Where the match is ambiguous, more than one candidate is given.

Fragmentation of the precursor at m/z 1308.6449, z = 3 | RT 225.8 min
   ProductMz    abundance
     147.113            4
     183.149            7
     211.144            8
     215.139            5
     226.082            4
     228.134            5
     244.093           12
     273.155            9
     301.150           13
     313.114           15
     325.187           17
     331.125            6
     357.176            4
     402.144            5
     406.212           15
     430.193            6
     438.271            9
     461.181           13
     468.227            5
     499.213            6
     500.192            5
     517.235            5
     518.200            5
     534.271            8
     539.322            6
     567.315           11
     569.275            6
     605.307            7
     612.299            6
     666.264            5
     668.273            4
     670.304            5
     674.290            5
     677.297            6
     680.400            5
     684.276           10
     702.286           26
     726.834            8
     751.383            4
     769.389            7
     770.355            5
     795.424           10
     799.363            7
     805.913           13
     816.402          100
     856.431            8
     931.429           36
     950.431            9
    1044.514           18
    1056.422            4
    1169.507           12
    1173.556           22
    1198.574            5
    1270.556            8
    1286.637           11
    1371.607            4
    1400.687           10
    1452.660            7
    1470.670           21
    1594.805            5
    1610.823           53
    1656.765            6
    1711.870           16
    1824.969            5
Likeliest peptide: SGGVC[Carbamidomethyl]GPSPPC[Carbamidomethyl]ITTVSVNESLLTPLNLEIDPNAQC[Carbamidomethyl]VK
Posterior probability: 99%
Other possibilities: none
Mods: carbamidomethylation on C5, carbamidomethylation on C11 and carbamidomethylation on C35 | Chemical formula: C166H275N45O58S3 | Theoretical neutral mass: 3922.9115 Da | Backbone bonds with an ion: 22 of 36 | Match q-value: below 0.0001 | Precursor neutral mass: 3922.913 Da | Order taken from the database: S1-V4, P7-S8, P9-C11, S16-V17, N18-L22, P24-L25, P31-N32, C35-V36
Peaks accounted for:
147.113,y_1
183.149,int PL-CO
211.144,int PL
215.139,int IT
226.082,int NE-H2O
228.134,int LN
244.093,int NE
273.155,a_4
301.150,b_4
313.114,int NES-H2O
325.187,int PLN
331.125,int NES
357.176,int NLE
402.144,int C[Carbamidomethyl]GPS
406.212,y_3
430.193,int SVNE
438.271,int PLNL
461.181,b_5
468.227,int PPC[Carbamidomethyl]I
500.192,b_6-H2O
518.200,b_6
534.271,y_4
567.315,int PLNLE
569.275,int PPC[Carbamidomethyl]IT
605.307,y_5
674.290,a_8
680.400,int PLNLEI
684.276,b_8-H2O
702.286,b_8
805.913,y_14++
816.402,y_7
856.431,y_15++
931.429,y_8
1044.514,y_9
1056.422,b_11
1169.507,b_12
1173.556,y_10
1270.556,b_13
1286.637,y_11
1371.607,b_14
1400.687,y_12
1452.660,b_15-H2O
1470.670,b_15
1610.823,y_14
1656.765,b_17
1711.870,y_15

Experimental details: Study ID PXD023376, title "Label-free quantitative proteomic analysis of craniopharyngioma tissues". The sample was prepared from Homo sapiens. Label-free proteomic comparison of the two craniopharyngioma subtypes, adamantinomatous (ACP) and papillary (PCP), using frozen tumor tissue. Six ACP and six PCP tumors were each analysed by single-run LC-MS/MS to find subtype-associated protein changes. Sample details: material: tumor tissue; clinical group: adamantinomatous craniopharyngioma. Digestion enzyme: trypsin. MS2 spectra: HCD, acquired on Q Exactive Plus.